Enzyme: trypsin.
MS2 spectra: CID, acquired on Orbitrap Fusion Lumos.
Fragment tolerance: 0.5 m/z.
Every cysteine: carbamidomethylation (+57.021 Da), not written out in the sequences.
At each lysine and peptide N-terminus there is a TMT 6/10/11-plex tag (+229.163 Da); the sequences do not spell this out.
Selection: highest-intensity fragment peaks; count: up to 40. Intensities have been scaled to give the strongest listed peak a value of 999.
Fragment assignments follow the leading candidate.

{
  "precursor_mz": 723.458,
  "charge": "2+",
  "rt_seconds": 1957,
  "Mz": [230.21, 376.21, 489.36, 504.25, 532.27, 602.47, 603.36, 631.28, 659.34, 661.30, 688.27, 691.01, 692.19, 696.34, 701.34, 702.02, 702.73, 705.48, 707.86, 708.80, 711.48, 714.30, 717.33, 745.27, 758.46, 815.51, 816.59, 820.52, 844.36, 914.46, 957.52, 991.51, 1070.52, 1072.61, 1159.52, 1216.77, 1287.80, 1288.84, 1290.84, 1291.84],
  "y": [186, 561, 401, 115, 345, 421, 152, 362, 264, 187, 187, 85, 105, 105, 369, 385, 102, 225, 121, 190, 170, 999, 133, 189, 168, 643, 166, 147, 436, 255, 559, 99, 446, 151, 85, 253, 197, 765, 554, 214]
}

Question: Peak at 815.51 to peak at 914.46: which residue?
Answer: That is a gap of 98.95, so it matches valine (V) (residue mass 99.07).

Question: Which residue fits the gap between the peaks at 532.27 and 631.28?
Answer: The interval measures 99.01 and matches valine (V), residue mass 99.07.

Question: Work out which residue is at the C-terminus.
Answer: K = lysine.

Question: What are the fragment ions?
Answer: 376.21 = y1, 489.36 = y2, 602.47 = y3, 701.34 = y4, 758.46 = y5, 815.51 = y6, 914.46 = y7, 1072.61 = y9, 1159.52 = y10, 532.27 = b4, 631.28 = b5, 688.27 = b6, 745.27 = b7, 844.36 = b8, 957.52 = b9, 1070.52 = b10, 504.25 = a4, 717.33 = a7, 714.30 = prec-H2O++, 603.36 = y3 13C, 816.59 = y6 13C

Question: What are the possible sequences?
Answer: GSGTVGGVLLK
Confidence: 99%